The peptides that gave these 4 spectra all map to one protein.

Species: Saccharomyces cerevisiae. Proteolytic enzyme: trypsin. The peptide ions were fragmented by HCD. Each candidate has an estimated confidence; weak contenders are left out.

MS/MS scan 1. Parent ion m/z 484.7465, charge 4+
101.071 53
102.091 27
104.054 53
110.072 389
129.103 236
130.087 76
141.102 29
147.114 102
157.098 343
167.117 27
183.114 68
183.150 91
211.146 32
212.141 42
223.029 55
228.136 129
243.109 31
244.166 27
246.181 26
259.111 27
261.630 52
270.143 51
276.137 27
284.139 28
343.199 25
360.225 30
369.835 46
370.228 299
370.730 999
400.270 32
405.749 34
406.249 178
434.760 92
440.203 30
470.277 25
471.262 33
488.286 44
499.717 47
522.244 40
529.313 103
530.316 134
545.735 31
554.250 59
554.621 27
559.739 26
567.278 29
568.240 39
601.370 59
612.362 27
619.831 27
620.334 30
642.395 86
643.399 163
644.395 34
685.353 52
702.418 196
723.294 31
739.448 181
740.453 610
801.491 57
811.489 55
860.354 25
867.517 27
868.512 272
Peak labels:
mz,ion
101.071,imm(Q)
104.054,imm(M)
110.072,imm(H)
129.103,y1-18
130.087,y1-17
147.114,y1
212.141,b2-64
246.181,y2
259.111,b2-17
276.137,b2
284.139,b5^2
343.199,y3-17
360.225,y3
470.277,y4-18
471.262,y4-17
488.286,y4
499.717,b9^2
559.739,b10-17^2
567.278,b5
568.240,b10^2
601.370,y5
619.831,y11^2
620.334,y11^2+i
685.353,y12^2
702.418,y6
801.491,y7
Candidate peptides: {"KM[Oxidation]PGHMGNEHVTIQNVK": "very high"}

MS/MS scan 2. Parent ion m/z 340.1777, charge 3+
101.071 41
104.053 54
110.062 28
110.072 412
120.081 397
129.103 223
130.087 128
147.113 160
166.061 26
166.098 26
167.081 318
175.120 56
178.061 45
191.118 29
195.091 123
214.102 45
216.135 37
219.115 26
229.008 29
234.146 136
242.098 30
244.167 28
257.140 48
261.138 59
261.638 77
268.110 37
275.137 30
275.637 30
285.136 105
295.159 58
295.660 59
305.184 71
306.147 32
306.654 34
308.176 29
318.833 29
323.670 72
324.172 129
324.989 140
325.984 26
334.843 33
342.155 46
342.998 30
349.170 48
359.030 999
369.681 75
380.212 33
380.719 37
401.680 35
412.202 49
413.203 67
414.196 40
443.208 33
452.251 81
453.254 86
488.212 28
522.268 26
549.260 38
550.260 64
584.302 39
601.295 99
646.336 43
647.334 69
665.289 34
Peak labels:
mz,ion
101.071,a1
104.053,imm(M)
110.072,imm(H)
120.081,imm(F)
129.103,y1-18
130.087,y1-17
147.113,y1
216.135,y2-18
234.146,y2
242.098,b2-18
275.137,b5-18^2
295.159,y5^2
305.184,y3
306.147,internal FAS
323.670,y6^2
342.155,internal GHF
380.212,y7^2
412.202,b4-18
443.208,internal HFAS
452.251,y4
549.260,b5-18
646.336,y6
Candidate peptides: {"QMLGHFASK": "very high"}

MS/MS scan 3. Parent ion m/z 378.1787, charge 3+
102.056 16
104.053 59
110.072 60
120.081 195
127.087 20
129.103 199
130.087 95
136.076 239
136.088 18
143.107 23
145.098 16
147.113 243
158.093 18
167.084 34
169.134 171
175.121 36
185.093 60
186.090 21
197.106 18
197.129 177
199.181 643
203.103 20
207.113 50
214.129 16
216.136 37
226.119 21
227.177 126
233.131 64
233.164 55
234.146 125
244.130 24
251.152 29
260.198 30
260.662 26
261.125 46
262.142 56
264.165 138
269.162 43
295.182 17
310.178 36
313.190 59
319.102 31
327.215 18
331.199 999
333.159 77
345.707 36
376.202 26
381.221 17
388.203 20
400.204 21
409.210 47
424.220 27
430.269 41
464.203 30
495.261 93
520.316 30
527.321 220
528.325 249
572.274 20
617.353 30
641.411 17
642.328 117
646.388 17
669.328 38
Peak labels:
mz,ion
104.053,imm(M)
120.081,imm(F)
129.103,y1-18
130.087,y1-17
136.076,imm(Y)
147.113,y1
167.084,b3^2
244.130,y2-18
262.142,y2
269.162,b3-64
333.159,b3
400.204,b4-64
409.210,y3
464.203,b4
572.274,y4
669.328,y5
Candidate peptides: {"KGM[Oxidation]MPYFDK": "high"}

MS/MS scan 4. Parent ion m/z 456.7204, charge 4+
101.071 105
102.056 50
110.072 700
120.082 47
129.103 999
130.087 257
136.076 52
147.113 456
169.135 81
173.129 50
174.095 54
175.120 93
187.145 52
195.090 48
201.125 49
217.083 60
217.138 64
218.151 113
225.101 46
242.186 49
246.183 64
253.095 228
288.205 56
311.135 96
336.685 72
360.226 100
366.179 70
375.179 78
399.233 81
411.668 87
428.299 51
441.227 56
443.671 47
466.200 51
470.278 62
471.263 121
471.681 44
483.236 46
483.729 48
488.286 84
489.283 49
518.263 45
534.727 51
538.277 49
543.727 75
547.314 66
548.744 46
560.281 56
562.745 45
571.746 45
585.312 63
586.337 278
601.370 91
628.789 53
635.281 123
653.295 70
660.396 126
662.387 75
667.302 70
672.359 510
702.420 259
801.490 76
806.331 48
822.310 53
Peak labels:
mz,ion
101.071,imm(Q)
102.056,imm(E)
110.072,imm(H)
129.103,y1-18
130.087,y1-17
147.113,y1
246.183,y2
360.226,y3
366.179,internal EHV
375.179,b4-64
443.671,b8^2
470.278,y4-18
471.263,y4-17
488.286,y4
601.370,y5
702.420,y6
801.490,y7
Candidate peptides: {"M[Oxidation]PGHM[Oxidation]GNEHVTIQNVK": "very high"}

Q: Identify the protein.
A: Large ribosomal subunit protein uL3m (MRPL9, P31334).

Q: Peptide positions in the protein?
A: KGMMPYFDK (66-74), QMLGHFASK (121-129), KMPGHMGNEHVTIQNVK (219-235), MPGHMGNEHVTIQNVK (220-235).

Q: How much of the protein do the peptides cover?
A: Coverage by residue: 35 of 269 (13%).